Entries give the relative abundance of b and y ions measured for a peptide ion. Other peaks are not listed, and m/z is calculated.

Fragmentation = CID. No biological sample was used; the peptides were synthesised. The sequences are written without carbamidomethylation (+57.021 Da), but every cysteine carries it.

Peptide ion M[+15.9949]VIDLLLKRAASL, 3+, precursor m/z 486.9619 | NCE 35
219.134 167 y2
247.111 64 b2
259.158 1 y5++
290.171 1 y3
323.206 12 y6++
360.195 39 b3
361.208 10 y4
379.748 54 y7++
436.290 81 y8++
471.788 7 b8++
475.222 72 b4
492.832 122 y9++
517.309 22 y5
550.345 222 y10++
585.357 2 b10++
588.306 15 b5
606.887 999 y11++
620.876 14 b11++
645.404 22 y6
656.422 199 y12++
664.392 14 b12++
701.390 7 b6
758.488 21 y7
814.474 2 b7
871.572 2 y8
984.656 1 y9
1099.683 1 y10

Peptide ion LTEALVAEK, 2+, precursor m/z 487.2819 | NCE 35
147.113 9 y1
215.139 270 b2
223.634 1 y4++
276.155 28 y2
280.176 1 y5++
344.182 91 b3
347.193 143 y3
380.216 12 y7++
415.219 66 b4
430.740 45 y8++
446.261 154 y4
528.303 64 b5
559.345 146 y5
627.371 58 b6
630.382 234 y6
698.408 19 b7
759.425 999 y7
827.451 23 b8
860.472 131 y8

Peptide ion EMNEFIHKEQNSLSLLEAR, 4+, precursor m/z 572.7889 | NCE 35
175.119 23 y1
188.103 4 y3++
244.645 155 y4++
246.156 198 y2
261.090 11 b2
301.187 131 y5++
343.832 2 b8+++
344.703 148 y6++
375.133 785 b3
375.199 785 y3
386.846 3 b9+++
401.245 20 y7++
451.197 9 b7++
463.256 11 y12+++
467.547 3 b11+++
488.283 999 y4
496.558 15 b12+++
501.783 20 y9++
504.176 15 b4
515.245 26 b8++
534.252 233 b13+++
546.637 27 y14+++
565.812 5 y10++
579.766 33 b9++
595.660 116 y15+++
601.367 310 y5
630.333 6 y11++
638.652 75 b16+++
638.674 75 y16+++
643.795 8 b10++
651.244 5 b5
681.667 43 b17+++
688.399 724 y6
700.817 7 b11++
705.346 7 b18+++
720.369 78 y18+++
744.333 59 b12++
764.328 8 b6
800.875 162 b13++
819.452 22 y14++
844.391 173 b14++
888.515 3 y8
892.986 313 y15++
900.933 264 b15++
901.387 264 b7
957.475 16 b16++
957.508 16 y16++
1002.558 1 y9
1014.529 5 y17++
1029.482 1 b8
1080.049 1 y18++
1130.616 1 y10
1259.659 1 y11
1637.897 1 y14

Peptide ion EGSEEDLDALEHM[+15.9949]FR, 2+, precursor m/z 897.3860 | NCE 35
274.103 6 b3
322.187 150 y2
403.146 38 b4
460.226 25 y7++
469.223 259 y3
517.740 25 y8++
532.189 46 b5
574.282 159 y9++
606.282 757 y4
631.795 125 y10++
647.216 141 b6
663.278 18 b12++
696.317 250 y11++
735.324 752 y5
760.300 198 b7
804.354 273 y13++
810.330 41 b14++
832.865 210 y14++
848.408 585 y6
875.326 468 b8
919.445 999 y7
946.364 130 b9
1034.472 576 y8
1059.448 102 b10
1147.556 472 y9
1188.490 128 b11
1262.583 255 y10
1325.549 220 b12
1391.626 109 y11
1472.585 70 b13
1520.669 15 y12
1607.701 1 y13
1619.653 61 b14
1664.722 1 y14

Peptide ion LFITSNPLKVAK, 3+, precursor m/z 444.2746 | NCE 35
147.113 1 y1
159.113 1 y3++
218.150 1 y2
223.160 1 y4++
261.160 139 b2
279.702 1 y5++
317.218 2 y3
328.229 3 y6++
374.244 18 b3
385.250 3 y7++
428.766 21 y8++
445.313 1 y4
475.292 5 b4
479.290 187 y9++
535.832 999 y10++
558.397 1 y5
562.324 1 b5
592.856 1 b11++
609.366 56 y11++
655.450 4 y6
676.366 1 b6
769.493 1 y7
773.419 1 b7
856.525 3 y8
886.503 1 b8
957.573 1 y9
1014.598 1 b9

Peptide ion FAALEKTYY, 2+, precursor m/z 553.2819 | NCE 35
182.081 240 y1
219.113 440 b2
290.150 376 b3
345.145 144 y2
352.169 1 y5++
381.213 3 b7++
403.234 147 b4
408.711 14 y6++
444.229 75 y7++
446.192 23 y3
462.745 78 b8++
479.748 19 y8++
532.277 136 b5
574.287 200 y4
660.372 45 b6
703.330 699 y5
761.419 181 b7
816.414 421 y6
887.451 999 y7
924.483 705 b8
958.488 57 y8